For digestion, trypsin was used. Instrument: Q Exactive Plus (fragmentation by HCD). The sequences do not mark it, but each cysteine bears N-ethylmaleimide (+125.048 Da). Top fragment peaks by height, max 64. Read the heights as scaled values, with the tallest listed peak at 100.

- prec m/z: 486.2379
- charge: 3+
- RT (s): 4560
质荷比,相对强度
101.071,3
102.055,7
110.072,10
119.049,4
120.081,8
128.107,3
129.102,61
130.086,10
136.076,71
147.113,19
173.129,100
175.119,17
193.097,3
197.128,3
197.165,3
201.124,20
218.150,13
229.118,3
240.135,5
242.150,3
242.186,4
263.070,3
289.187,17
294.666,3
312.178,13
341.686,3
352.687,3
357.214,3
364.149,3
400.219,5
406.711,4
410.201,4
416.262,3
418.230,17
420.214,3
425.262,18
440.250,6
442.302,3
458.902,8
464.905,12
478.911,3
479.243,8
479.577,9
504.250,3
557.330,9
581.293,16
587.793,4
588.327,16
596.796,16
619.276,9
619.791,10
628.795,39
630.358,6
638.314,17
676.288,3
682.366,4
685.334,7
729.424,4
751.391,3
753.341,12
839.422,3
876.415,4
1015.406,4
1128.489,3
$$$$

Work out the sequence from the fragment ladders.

Neutral precursor mass: 1455.692 Da, from m/z 486.2379 at charge 3+.

Stepping through the y ions from the C-terminus, beginning from water plus a proton (19.018):
y1 147.113: +128.095 = K
y2 218.150: +71.037 = A
y3 289.187: +71.037 = A
y4 418.230: +129.043 = E
y5 581.293: +163.063 = Y
y6 638.314: +57.021 = G
y7 753.341: +115.027 = D
y9 1015.406: +262.065 = a gap that fits D + M(+15.99), or M + M (order open)
y10 1128.489: +113.083 = L/I
From the end of the y ladder to the whole peptide (MH+): 328.21 = residues not identified by this step

Beginning at a proton (1.007), read the b ions from the N-terminus:
b2 201.124: +200.117 = a gap that fits L/I + S, or T + V (order open)
b4 442.302: +241.178 = a gap that fits K + L/I (order open)
b5 557.330: +115.028 = D
b? 876.415: +319.085 = residues not identified by this step

The complement of y 1128.489 lies 128.09 from b 201.124: K
The complement of y 753.341 lies 147.04 from b 557.330: M(+15.99)

Sequence with mass gaps: [200.117 Da]KLDM[Oxidation]DGYEAAK. L stands for leucine or isoleucine, which have the same mass.

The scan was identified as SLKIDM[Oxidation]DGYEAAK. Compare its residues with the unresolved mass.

Gap 200.117 -> SL (200.116)
Whole peptide: calculated 1455.692 Da, measured 1455.692.

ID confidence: 99%
Annotated peaks: 102.055 imm E, 129.102 y(1)-18, 130.086 y(1)-17, 136.076 imm Y, 147.113 y(1), 173.129 a(2), 201.124 b(2), 218.150 y(2), 229.118 internal ID, 242.186 internal LK, 263.070 internal DM[Oxidation], 289.187 y(3), 352.687 b(6)^2+, 357.214 internal KID, 364.149 internal YEA, 400.219 y(4)-18, 410.201 b(7)^2+, 418.230 y(4), 442.302 b(4), 464.905 prec-64^3+, 504.250 internal KIDM[Oxidation], 557.330 b(5), 581.293 y(5), 596.796 y(11)-64^2+, 619.791 y(11)-18^2+, 628.795 y(11)^2+, 638.314 y(6), 685.334 y(12)^2+, 753.341 y(7), 876.415 b(8), 1015.406 y(9), 1128.489 y(10)